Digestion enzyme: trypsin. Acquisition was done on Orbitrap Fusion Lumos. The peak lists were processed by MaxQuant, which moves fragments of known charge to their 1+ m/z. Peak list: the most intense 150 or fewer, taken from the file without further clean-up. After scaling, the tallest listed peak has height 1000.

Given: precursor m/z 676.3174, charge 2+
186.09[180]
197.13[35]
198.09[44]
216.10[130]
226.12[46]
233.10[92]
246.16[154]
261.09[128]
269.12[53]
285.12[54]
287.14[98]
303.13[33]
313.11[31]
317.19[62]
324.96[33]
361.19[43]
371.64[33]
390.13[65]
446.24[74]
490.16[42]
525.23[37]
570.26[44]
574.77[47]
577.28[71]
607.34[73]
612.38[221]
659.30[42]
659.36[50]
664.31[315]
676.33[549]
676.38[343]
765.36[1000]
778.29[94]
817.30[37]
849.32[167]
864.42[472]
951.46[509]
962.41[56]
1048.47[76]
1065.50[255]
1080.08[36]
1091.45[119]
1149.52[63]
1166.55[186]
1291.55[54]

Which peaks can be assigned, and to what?
186.09 -> b2, 198.09 -> int(NT-18), 216.10 -> int(NT), 233.10 -> int(ME-28), 246.16 -> y2, 261.09 -> int(ME), 269.12 -> b3-18, 285.12 -> int(TNS-18), 287.14 -> b3, 303.13 -> int(TNS), 317.19 -> y3, 446.24 -> y4, 574.77 -> y11-18(2+), 577.28 -> y5, 664.31 -> y6, 765.36 -> y7, 864.42 -> y8, 951.46 -> y9, 1048.47 -> y10-17, 1065.50 -> y10, 1149.52 -> y11-17, 1166.55 -> y11

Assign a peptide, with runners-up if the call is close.
ANTNSVTSMEAAR
Conf.: 99%
Alternatives: n/a

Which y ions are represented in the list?
y2, y3, y4, y5, y6, y7, y8, y9, y10 and y11.

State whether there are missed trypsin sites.
Missed sites: 0.

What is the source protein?
Protein MLP2 (MLP2, P40457), residues 601 to 613.